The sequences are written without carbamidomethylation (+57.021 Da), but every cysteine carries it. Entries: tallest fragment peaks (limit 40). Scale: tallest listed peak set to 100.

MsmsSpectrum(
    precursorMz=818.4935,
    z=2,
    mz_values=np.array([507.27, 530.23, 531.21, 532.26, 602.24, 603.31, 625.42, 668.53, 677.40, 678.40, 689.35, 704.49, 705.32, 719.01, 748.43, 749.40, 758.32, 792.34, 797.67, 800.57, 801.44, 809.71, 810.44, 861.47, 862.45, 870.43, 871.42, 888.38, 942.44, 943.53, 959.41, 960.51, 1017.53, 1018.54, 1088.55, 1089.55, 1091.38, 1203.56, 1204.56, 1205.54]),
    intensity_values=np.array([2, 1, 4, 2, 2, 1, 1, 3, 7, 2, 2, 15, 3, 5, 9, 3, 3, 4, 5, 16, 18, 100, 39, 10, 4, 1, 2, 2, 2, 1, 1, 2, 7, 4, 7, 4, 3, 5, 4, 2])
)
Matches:
  QATK[+4.0251]DAGVIAGLNVLR[+6.0201] | 99%
Modifications: a SILAC label on K4 and a heavy SILAC label on R16
Formula: C64[13C]6H120[2H]4N22O22
Error: +0.7 ppm
Explained intensity: 76%
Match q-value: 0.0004
Measured neutral mass: 1634.972 Da
Residues whose order the peaks leave open: Q1-A2, G11-L12, N13-R16
Peak assignments: 507.27 is y4+, 530.23 is b5-H2O+, 531.21 is b5-NH3+, 532.26 is b5-NH3+ isotope, 668.53 is y13++, 677.40 is y6+, 678.40 is y6+ isotope, 719.01 is y14++, 748.43 is y7+, 749.40 is y7+ isotope, 758.32 is b8-NH3+, 809.71 is parent-H2O++, 810.44 is parent-NH3++, 861.47 is y8+, 862.45 is y8+ isotope, 870.43 is b9-H2O+, 871.42 is b9-NH3+, 888.38 is b9+, 959.41 is b10+, 960.51 is y9+, 1017.53 is y10+, 1018.54 is y10+ isotope, 1088.55 is y11+, 1089.55 is y11+ isotope, 1203.56 is y12+, 1204.56 is y12+ isotope

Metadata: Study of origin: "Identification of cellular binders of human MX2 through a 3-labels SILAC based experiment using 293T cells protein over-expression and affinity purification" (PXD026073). The sample analysed here came from Homo sapiens. Recorded for this sample: strain: 293T; material: cell lysate; extract: streptavidin affinity purification. The peptides result from digestion with trypsin. Acquired on LTQ Orbitrap Velos. MS2 resolution: low (0.5 m/z tolerance).